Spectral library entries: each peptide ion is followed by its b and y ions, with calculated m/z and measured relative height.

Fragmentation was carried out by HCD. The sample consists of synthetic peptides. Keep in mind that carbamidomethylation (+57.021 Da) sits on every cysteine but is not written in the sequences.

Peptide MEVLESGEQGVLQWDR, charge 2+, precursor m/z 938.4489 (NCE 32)
175.119 24 y1+
261.090 100 b2+
290.146 11 y2+
360.159 64 b3+
473.243 8 b4+
476.225 21 y3+
602.285 4 b5+
604.284 24 y4+
689.317 2 b6+
717.368 37 y5+
758.873 1 y13++
808.407 1 y14++
816.436 7 y6+
873.458 43 y7+
875.382 2 b8+
1001.516 29 y8+
1060.462 2 b10+
1130.559 13 y9+
1187.580 49 y10+
1274.612 95 y11+
1403.655 61 y12+
1516.739 33 y13+
1615.807 8 y14+

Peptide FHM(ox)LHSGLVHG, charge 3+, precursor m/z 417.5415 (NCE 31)
213.098 100 y2+
285.135 45 b2+
312.167 12 y3+
353.685 21 y7++
413.687 24 b7++
432.170 13 b3+
470.229 22 b8++
482.272 20 y5+
483.745 13 y9++
552.274 11 y10++
569.304 41 y6+
706.363 7 y7+
826.366 6 b7+
939.451 6 b8+

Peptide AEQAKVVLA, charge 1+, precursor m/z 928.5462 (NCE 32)
201.087 14 b2+
329.146 67 b3+
400.183 63 b4+
528.278 22 b5+
529.371 9 y5+
600.408 3 y6+
627.346 100 b6+
726.414 50 b7+
728.466 2 y7+
839.499 18 b8+

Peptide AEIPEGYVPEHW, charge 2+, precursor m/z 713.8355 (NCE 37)
201.087 100 b2+
205.097 13 y1+
342.156 43 y2+
471.199 5 y3+
557.254 4 y9++
568.251 54 y4+
667.320 8 y5+
830.383 2 y6+
887.405 9 y7+
1016.447 5 y8+
1113.500 7 y9+

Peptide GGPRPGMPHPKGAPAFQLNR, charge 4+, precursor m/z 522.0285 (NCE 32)
175.119 21 y1+
201.627 5 y3++
212.103 4 b3+
233.132 4 b5++
289.162 25 y2+
327.163 4 b7++
339.190 5 y5++
368.204 4 b4+
375.689 5 b8++
402.246 74 y3+
444.219 18 b9++
446.568 16 b14+++
470.247 23 b15+++
519.270 9 b16+++
522.278 86 b6+
530.305 79 y4+
556.793 11 b11++
585.303 4 b12++
620.822 42 b13++
653.319 19 b7+
677.373 35 y5+
704.867 100 b15++
748.410 9 y6+
750.372 5 b8+
778.401 27 b16++
842.430 7 b17++
845.463 5 y7+
859.451 8 y16++
887.430 44 b9+

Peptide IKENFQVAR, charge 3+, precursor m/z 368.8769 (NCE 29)
173.116 2 y3++
175.119 49 y1+
242.186 8 b2+
246.156 52 y2+
316.674 4 b5++
345.224 100 y3+
371.229 6 b3+
473.283 36 y4+
485.272 10 b4+
496.270 17 y8++
620.352 6 y5+
632.340 6 b5+
734.394 12 y6+
863.437 12 y7+

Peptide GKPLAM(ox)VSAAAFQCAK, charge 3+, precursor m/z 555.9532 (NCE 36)
147.113 18 y1+
186.124 53 b2+
218.150 8 y2+
283.176 4 b3+
307.670 17 b6++
327.157 12 y5++
362.676 2 y6++
378.181 80 y3+
396.261 3 b4+
467.298 19 b5+
506.239 46 y4+
614.333 28 b6+
653.308 100 y5+
713.401 13 b7+
724.345 91 y6+
795.382 57 y7+
800.433 7 b8+
866.419 48 y8+
871.471 17 b9+
942.508 9 b10+
953.451 30 y9+
1013.545 5 b11+
1052.519 5 y10+

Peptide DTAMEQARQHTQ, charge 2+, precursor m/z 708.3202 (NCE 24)
147.076 18 y1+
248.124 17 y2+
288.119 7 b3+
385.183 9 y3+
419.159 3 b4+
564.764 10 y9++
584.762 17 b10++
600.283 13 y10++
635.286 100 b11++
650.807 37 y11++
669.343 7 y5+
740.380 7 y6+
868.438 9 y7+
997.481 9 y8+
1031.458 9 b9+
1168.516 10 b10+
1269.564 6 b11+

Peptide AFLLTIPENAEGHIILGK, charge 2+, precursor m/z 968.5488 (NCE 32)
204.134 5 y2+
219.113 23 b2+
317.218 6 y3+
332.197 33 b3+
430.302 5 y4+
445.281 7 b4+
543.386 2 y5+
546.329 11 b5+
639.346 15 y12++
680.445 3 y6+
695.888 2 y13++
737.467 8 y7+
866.509 3 y8+
937.547 2 y9+
1051.589 5 y10+
1180.632 2 y11+
1277.685 100 y12+
1390.769 7 y13+
1491.817 12 y14+

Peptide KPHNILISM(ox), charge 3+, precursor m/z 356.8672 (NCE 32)
166.053 100 y1+
226.155 47 b2+
239.132 21 b4++
253.085 58 y2+
295.674 42 b5++
352.216 26 b6++
363.214 21 b3+
477.257 37 b4+
590.341 95 b5+
703.425 63 b6+

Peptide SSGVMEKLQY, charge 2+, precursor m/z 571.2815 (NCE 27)
175.071 24 b2+
182.081 100 y1+
232.093 25 b3+
310.140 10 y2+
331.161 24 b4+
406.205 6 y6++
416.715 5 b8++
423.224 4 y3+
462.202 6 b5+
480.745 10 b9++
484.250 4 y8++
551.319 17 y4+
680.361 31 y5+
719.339 5 b7+
811.402 95 y6+
832.423 20 b8+
910.470 10 y7+
960.482 33 b9+
967.492 27 y8+

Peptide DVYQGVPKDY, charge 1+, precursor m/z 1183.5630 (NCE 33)
215.103 7 b2+
297.108 2 y2+
378.166 9 b3+
425.203 21 y3+
506.225 4 b4+
522.256 100 y4+
563.246 40 b5+
621.324 4 y5+
662.314 3 b6+
678.346 4 y6+
806.404 1 y7+
969.468 2 y8+
1002.489 3 b9+
1068.536 1 y9+

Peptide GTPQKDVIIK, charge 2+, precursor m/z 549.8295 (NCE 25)
147.113 6 y1+
159.076 4 b2+
260.197 4 y2+
470.795 100 y8++
472.349 3 y4+
521.319 2 y9++
587.376 2 y5+
627.310 2 b6+
715.471 3 y6+
839.462 4 b8+
843.530 2 y7+
940.583 9 y8+
952.546 3 b9+

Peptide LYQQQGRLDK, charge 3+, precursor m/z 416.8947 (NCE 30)
147.113 100 y1+
262.140 13 y2+
277.155 18 b2+
294.677 3 y5++
358.706 8 y6++
375.224 8 y3+
422.735 16 y7++
437.730 8 b7++
486.765 55 y8++
533.272 8 b4+
551.786 8 b9++
568.296 97 y9++
588.346 50 y5+
716.405 42 y6+
844.464 47 y7+
874.453 3 b7+